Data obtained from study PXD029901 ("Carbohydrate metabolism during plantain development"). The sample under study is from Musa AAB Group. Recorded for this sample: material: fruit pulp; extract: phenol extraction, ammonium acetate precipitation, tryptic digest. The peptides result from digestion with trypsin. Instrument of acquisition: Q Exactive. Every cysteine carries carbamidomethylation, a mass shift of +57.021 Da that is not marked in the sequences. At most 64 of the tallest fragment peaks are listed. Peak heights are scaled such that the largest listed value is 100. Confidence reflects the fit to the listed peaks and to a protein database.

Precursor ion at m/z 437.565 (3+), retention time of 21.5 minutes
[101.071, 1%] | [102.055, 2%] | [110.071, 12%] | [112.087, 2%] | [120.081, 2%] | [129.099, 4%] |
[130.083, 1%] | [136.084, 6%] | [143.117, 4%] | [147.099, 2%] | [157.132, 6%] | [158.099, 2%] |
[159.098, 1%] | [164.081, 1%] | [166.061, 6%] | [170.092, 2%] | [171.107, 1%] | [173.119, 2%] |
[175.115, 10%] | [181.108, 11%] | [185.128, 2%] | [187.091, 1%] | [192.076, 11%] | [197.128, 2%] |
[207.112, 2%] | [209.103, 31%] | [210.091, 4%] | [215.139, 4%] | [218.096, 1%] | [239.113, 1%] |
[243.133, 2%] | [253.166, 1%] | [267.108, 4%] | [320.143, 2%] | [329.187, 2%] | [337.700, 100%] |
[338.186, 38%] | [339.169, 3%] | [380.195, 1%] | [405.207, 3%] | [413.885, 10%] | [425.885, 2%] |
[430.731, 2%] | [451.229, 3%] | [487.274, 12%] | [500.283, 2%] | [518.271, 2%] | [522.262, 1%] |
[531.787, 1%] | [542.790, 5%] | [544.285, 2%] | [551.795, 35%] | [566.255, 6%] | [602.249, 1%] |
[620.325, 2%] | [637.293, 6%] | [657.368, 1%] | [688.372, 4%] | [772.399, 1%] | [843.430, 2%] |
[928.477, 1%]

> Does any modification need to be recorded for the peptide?
None.

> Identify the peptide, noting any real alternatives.
#1 AHEIADLRTER (0.99)

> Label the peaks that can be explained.
y(5)^2 = 337.700, y(9)^2 = 551.795, b(2) = 209.103, y(8)^2 = 487.274, immonium H = 110.071, a(2) = 181.108, y(10)^3 = 413.885, b(6) = 637.293, internal IA-28 = 157.132, y(9)-18^2 = 542.790, internal EI-28 = 215.139, internal HE = 267.108, y(3) = 405.207, b(4) = 451.229, y(5)-17^2 = 329.187, internal IA = 185.128, y(7)^2 = 430.731, internal LRTE = 500.283, y(4)-17 = 544.285, y(10)^2 = 620.325, y(7)-17 = 843.430, immonium E = 102.055, immonium R-17 = 112.087, internal EI = 243.133, y(5)-17 = 657.368, b(5) = 522.262, internal HE-28 = 239.113, y(6)-17 = 772.399